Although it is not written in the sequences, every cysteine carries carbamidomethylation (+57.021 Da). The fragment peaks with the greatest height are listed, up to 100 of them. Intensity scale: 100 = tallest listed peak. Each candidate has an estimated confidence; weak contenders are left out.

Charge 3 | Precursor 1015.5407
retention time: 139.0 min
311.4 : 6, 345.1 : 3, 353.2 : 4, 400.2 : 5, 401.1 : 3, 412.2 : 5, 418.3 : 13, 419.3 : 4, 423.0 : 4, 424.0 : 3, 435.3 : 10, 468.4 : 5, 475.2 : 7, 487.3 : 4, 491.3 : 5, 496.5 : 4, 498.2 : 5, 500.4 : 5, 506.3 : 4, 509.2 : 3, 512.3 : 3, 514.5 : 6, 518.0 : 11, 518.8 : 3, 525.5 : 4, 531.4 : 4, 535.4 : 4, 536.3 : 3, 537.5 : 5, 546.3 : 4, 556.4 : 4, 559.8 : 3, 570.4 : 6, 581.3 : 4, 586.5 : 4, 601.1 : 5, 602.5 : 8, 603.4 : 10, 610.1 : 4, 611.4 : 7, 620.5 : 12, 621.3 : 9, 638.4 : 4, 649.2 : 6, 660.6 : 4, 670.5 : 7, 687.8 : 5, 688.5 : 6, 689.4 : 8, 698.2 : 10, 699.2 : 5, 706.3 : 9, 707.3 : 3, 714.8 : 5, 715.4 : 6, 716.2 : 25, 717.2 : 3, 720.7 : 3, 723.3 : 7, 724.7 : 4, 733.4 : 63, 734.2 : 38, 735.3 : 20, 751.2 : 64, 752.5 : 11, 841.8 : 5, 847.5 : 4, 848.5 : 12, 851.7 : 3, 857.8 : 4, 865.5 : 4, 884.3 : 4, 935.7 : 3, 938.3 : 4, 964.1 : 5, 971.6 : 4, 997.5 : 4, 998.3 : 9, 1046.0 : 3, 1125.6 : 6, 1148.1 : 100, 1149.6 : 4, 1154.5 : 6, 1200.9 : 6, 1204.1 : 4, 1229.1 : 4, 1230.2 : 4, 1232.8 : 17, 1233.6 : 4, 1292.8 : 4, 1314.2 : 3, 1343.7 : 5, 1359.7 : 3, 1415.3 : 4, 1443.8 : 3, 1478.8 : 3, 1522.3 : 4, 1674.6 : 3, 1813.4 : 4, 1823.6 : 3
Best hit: TNSDYGIPTLNGAALLTGINDDALKQQIK [fairly high, 90%]
Modified residues: none
Molecular formula: C132H218N36O46
Monoisotopic mass: 3043.5826 Da
Precursor mass error: +5.8 ppm
From protein: Putative phosphotransferase enzyme IIB component SgcB (sgcB, P58035)
Protein positions: 59-87
Protein's organism: Escherichia coli
Observed mass: 3043.600 Da
Assigned peaks:
1443.8 y13
1148.1 y22²⁺
1232.8 y24²⁺
418.3 b4
638.4 b6
751.2 b7
848.5 b8
400.2 b4-H2O
620.5 b6-H2O
733.4 y21³⁺ or b7-H2O
419.3 b4 iso1

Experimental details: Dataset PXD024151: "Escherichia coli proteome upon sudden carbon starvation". Organism of origin: Escherichia coli. Sample details: material: cells. The digesting enzyme was trypsin. Which instrument and fragmentation? LTQ Orbitrap Elite and CID. The fragment scans are low resolution (about ±0.5 m/z).